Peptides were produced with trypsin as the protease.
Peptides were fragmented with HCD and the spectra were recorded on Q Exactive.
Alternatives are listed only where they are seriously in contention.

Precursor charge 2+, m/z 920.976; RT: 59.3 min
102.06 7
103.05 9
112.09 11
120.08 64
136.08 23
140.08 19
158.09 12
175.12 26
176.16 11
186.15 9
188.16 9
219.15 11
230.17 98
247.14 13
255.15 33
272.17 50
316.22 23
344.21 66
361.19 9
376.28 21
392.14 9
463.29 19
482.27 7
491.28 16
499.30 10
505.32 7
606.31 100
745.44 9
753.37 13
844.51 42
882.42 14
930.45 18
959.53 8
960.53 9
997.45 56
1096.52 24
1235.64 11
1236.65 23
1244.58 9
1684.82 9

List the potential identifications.
(tmt)-NFDFEDVFVNIPR (prob. 0.99)

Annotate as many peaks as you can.
102.06 is imm E; 112.09 is imm R-NH3; 120.08 is imm F; 158.09 is y1-NH3+; 175.12 is y1+; 219.15 is internal VF-CO; 230.17 is cleaved tag; 247.14 is internal VF; 255.15 is y2-NH3+; 272.17 is y2+; 316.22 is a1+; 344.21 is b1+; 361.19 is internal FVN; 392.14 is internal DFE; 463.29 is a2+; 482.27 is y4-NH3+; 491.28 is b2+; 499.30 is y4+; 606.31 is b3+; 745.44 is y6+; 753.37 is b4+; 844.51 is y7+; 882.42 is b5+; 959.53 is y8+; 960.53 is y8+ iso1; 997.45 is b6+; 1096.52 is b7+; 1235.64 is y10+

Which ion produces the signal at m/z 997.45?
The peak at m/z 997.45 is assigned to b6+, which represents the first 6 residues (NFDFED), charge 1+.

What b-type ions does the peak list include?
b1, b2, b3, b4, b5, b6 and b7.